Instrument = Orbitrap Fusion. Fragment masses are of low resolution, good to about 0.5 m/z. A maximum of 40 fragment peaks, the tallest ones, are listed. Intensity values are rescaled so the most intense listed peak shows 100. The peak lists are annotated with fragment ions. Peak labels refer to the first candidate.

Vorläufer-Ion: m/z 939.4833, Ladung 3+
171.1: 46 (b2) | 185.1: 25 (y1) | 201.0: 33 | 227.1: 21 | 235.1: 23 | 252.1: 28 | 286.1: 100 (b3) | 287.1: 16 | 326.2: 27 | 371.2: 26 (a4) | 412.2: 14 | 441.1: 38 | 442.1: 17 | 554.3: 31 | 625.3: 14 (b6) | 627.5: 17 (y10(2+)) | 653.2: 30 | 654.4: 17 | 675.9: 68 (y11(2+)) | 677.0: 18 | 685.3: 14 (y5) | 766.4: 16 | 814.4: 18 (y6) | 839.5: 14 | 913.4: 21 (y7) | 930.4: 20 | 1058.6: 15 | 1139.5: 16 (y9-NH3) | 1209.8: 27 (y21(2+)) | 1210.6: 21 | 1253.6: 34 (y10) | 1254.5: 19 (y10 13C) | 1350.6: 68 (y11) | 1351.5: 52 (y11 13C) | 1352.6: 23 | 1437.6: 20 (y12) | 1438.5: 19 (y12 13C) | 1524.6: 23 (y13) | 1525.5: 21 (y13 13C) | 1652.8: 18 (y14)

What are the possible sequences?
GLDIPEVDLVIQSSPPQDVESYIHR[Label:13C(6)15N(4)] 99%